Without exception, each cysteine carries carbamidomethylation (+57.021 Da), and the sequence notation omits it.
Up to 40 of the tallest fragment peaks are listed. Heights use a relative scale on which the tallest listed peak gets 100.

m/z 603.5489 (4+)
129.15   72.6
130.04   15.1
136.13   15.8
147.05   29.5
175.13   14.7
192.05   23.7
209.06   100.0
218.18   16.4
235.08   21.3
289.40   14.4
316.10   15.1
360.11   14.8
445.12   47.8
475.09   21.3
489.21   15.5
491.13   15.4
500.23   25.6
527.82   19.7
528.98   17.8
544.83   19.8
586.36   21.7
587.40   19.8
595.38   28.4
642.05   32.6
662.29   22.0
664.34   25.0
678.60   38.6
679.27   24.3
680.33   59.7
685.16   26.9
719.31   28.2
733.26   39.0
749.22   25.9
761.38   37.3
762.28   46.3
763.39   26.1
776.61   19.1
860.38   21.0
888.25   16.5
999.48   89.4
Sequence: VREFSAAVKDDHPAHFDEAAAK
ID confidence: 0.99
Modifications: none; Mass error: -0.0 ppm; Bond coverage: 9 of 21; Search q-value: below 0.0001; Species: Mycolicibacterium smegmatis; Precursor neutral mass: 2410.166 Da; Stretches of unproven order: V1-R2, E3-A7, K9-H12, P13-A14, H15-D17
Matched peaks:
y1 147.05
y2 218.18
y4 360.11
y5 489.21
y8 888.25
y8^2 445.12
y14^2 776.61
y20^3 719.31
b7 761.38
b8 860.38
b12^2 678.60
b14^2 762.28
b17^3 642.05
a6 662.29
y7-18 or a7 733.26

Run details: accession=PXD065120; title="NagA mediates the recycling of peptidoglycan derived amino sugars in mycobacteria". Species sampled: Mycolicibacterium smegmatis. Sample details: material: whole cells; medium: Middlebrook 7H9; time: mid-exponential phase (OD600 0.8); genotype: nagA deletion mutant. Proteins were proteolysed with trypsin. The peptides were measured on Orbitrap Fusion. Expect fragment mass errors of up to 0.5 m/z.